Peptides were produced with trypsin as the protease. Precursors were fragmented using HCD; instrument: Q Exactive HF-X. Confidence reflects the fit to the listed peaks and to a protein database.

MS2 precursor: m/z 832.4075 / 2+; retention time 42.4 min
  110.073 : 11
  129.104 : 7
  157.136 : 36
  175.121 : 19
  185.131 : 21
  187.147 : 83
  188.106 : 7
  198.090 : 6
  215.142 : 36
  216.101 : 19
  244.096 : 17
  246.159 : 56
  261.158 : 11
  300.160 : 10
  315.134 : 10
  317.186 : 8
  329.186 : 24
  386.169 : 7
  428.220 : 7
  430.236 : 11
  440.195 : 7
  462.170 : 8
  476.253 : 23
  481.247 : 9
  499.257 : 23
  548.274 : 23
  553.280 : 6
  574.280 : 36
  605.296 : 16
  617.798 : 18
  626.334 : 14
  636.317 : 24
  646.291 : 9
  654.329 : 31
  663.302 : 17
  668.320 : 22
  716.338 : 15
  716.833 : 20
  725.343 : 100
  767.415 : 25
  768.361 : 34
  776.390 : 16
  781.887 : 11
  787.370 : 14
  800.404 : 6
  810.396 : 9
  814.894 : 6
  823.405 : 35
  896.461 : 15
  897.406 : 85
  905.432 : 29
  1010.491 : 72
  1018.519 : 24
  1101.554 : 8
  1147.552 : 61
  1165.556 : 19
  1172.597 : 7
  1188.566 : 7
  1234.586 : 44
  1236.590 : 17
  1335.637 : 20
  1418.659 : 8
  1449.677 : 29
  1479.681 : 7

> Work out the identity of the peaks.
129.10 is y1-H2O, 157.14 is a2, 185.13 is b2, 261.16 is y2, 300.16 is b3, 315.13 is DQA internal, 428.22 is b4, 462.17 is DQAM(+15.99) internal, 481.25 is b5-H2O, 499.26 is b5, 548.27 is y5, 574.28 is y10-H2O++, 646.29 is b6, 663.30 is y6, 776.39 is y7, 800.40 is p-CH4SO++, 823.41 is p-H2O++, 905.43 is y8, 1018.52 is y9, 1101.55 is y10-CH4SO, 1147.55 is y10-H2O, 1165.56 is y10, 1172.60 is y11-CH4SO, 1236.59 is y11, 1479.68 is y13

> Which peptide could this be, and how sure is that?
AIDQAM(+15.99)IELDGTENK (prob. 99%)

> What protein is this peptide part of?
Enolase (eno, A0AB35G0D6, Leuconostoc gelidum), residues 90 to 104; the same sequence is also encoded elsewhere (other genes: 1).

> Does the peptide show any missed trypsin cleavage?
There are none.